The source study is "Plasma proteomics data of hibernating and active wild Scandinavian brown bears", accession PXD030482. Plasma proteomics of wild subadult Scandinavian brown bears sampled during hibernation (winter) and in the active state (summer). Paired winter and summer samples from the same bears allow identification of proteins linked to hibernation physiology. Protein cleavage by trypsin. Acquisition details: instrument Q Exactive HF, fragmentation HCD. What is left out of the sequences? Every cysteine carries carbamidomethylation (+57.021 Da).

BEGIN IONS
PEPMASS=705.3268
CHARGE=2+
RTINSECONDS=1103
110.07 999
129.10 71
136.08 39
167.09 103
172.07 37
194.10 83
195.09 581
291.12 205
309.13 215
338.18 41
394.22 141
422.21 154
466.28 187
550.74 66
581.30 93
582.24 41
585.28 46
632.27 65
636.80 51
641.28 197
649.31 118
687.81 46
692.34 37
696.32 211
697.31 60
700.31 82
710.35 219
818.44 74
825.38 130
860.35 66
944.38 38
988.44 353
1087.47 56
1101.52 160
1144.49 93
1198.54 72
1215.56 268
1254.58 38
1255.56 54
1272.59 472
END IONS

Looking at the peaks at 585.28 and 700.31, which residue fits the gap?
The step is 115.03; aspartate (D) has residue mass 115.03 and matches it.

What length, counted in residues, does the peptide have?
Length: 11 residues.

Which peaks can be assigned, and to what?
[(466.28, "y3+ +RYK"), (581.30, "y4+ +D"), (710.35, "y5+ +E"), (825.38, "y6+ +D"), (988.44, "y7+ +Y"), (1101.52, "y8+ +I"), (1215.56, "y9+ +N"), (1272.59, "y10+ +G"), (636.80, "y10++"), (195.09, "b2+ +HG"), (309.13, "b3+ +N"), (422.21, "b4+ +I"), (585.28, "b5+ +Y"), (700.31, "b6+ +D"), (944.38, "b8+ +ED"), (550.74, "b9++ +R"), (632.27, "b10++ +Y"), (129.10, "y1-H2O+"), (692.34, "y5-H2O+"), (1198.54, "y9-NH3+"), (1254.58, "y10-H2O+"), (1255.56, "y10-NH3+"), (291.12, "b3-H2O+"), (167.09, "a2+"), (394.22, "a4+"), (696.32, "precursor-H2O++"), (172.07, "int(GN)"), (110.07, "immonium H"), (136.08, "immonium Y")]

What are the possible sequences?
HGNIYDEDRYK - confident

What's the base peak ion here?
For m/z 110.07, the assignment is immonium H: the immonium ion of histidine.

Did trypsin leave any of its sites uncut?
The missed-cleavage count is 1, with no cut after R9.